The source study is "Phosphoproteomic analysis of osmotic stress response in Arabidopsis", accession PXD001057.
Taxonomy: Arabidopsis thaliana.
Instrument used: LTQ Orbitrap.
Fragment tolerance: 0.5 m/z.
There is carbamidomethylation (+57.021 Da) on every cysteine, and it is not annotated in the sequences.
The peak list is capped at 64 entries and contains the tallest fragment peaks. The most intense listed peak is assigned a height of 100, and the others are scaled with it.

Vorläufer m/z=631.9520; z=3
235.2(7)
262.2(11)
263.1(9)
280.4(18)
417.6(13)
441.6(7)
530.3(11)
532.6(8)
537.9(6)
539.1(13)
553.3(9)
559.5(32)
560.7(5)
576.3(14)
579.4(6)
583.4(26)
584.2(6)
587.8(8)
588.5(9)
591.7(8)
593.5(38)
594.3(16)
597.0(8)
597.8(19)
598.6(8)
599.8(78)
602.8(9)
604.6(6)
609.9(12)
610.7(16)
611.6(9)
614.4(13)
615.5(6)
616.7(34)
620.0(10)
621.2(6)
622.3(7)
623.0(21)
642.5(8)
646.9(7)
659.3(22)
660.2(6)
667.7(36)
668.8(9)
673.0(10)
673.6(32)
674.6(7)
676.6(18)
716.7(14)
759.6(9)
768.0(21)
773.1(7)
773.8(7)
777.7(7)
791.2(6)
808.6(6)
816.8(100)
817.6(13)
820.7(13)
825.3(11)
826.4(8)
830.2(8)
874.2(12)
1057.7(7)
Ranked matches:
  FDSINSS[Phospho]KDFGGPSLSR: low
  FDSINS[Phospho]SKDFGGPSLSR: low
Marked peaks, assuming the first: 816.8 (y15(2+)), 667.7 (y13-H3PO4(2+)), 616.7 (y6), 559.5 (y5), 673.6 (y7), 583.4 (y16(3+)), 659.3 (y12(2+) or b12-H2O(2+)), 610.7 (y12-H3PO4(2+)), 716.7 (y13(2+)), 820.7 (y8), 874.2 (y16(2+)), 262.2 (y2), 825.3 (y16-H3PO4(2+)), 532.6 (y10(2+)), 773.1 (y14(2+)), 674.6 (y7 M+1), 235.2 (a2), 537.9 (b9(2+)), 560.7 (y5 M+1)